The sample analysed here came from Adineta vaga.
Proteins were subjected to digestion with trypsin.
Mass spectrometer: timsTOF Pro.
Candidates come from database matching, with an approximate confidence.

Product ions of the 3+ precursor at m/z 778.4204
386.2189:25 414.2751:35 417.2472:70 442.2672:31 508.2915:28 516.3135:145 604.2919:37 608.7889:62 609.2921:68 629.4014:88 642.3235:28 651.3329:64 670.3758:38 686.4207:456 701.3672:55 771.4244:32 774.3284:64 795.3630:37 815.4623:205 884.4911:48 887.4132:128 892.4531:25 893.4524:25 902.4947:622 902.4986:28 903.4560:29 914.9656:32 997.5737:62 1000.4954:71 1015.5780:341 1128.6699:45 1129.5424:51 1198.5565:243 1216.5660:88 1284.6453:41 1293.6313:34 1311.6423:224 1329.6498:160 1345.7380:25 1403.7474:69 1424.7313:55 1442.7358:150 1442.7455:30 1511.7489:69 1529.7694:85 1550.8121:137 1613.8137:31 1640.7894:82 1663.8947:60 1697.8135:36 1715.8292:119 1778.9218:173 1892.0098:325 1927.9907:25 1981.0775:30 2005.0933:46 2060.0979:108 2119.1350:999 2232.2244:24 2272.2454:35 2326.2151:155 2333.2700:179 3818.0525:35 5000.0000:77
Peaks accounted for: {"884.4911": "y7", "1403.7474": "y12", "1550.8121": "y13 +F", "1663.8947": "y14 +I", "1778.9218": "y15 +D", "1892.0098": "y16 +L", "2005.0933": "y17 +I", "2119.1350": "y19 +GG", "2232.2244": "y20 +L", "442.2672": "b5", "670.3758": "b7 +LD", "2333.2700": "p"}
Rank 1: TLGGILDIFFFAGPRPEDVIR
Reliability: 0.35
Competing matches: TIGGILDIFFFAGPRPEDVIR, probability 0.35; TIGGILDLFFFAGPRPEDVIR, probability 0.20
The sequence fits with Ile and with Leu.